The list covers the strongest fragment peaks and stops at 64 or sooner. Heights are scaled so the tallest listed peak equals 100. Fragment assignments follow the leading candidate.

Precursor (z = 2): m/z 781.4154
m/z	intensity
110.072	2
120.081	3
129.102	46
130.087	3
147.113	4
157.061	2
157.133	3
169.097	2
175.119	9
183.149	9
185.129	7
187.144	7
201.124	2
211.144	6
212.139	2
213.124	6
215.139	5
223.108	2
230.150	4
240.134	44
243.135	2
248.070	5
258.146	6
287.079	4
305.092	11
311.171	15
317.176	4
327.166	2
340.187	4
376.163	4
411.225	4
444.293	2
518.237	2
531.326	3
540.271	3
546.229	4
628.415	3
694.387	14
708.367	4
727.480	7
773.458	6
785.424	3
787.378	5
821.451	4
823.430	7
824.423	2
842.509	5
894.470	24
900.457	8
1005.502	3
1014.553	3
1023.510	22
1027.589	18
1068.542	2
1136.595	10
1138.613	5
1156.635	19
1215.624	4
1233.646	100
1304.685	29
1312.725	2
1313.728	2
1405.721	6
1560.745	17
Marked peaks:
ion	m/z
y1	175.119
y4	444.293
y5	531.326
y6	694.387
y7	823.430
y8	894.470
y9	1023.510
y10	1136.595
y11	1233.646
y12	1304.685
y13	1405.721
b2	258.146
y9-18	1005.502
b2-18	240.134
b3-18	311.171
a1	129.102
a2	230.150
AP internal	169.097
PL-28 internal	183.149
PL internal	211.144
LE-28 internal	215.139
LE internal	243.135
PLE internal	340.187
APLE internal	411.225
Leading candidate: (+57.02)-VTAPLEAEYSGLVR 85%
Modified residues: carbamidomethylation on the N-terminus
Chemical formula: C69H112N18O23
Precursor error: +0.9 ppm
Cleavages seen: 11 of 13
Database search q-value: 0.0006
Protein: Integrin alpha-5 (Itga5, P11688)
Order not fixed by the main ion series: G11-V13

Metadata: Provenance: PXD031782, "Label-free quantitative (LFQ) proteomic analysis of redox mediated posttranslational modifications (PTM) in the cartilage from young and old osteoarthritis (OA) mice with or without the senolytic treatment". Organism: Mus musculus. The study asks whether intra-articular senolytic treatment (UBX0101, a p53/MDM2 interaction inhibitor) changes oxidative post-translational modifications (advanced glycation and lipoxidation end products) and protein abundance in knee joint cartilage of young and aged mice with surgically induced osteoarthritis. Young (10 week) and aged (19 month) male mice received anterior cruciate ligament transection and then vehicle or UBX0101 injections, and cartilage proteins were analysed by label-free proteomics. Recorded for this sample: strain: C57BL/6; material: knee joint cartilage; health: osteoarthritis (anterior cruciate ligament transection). The digesting enzyme was trypsin. The mass spectrometer used for acquisition was Q Exactive HF.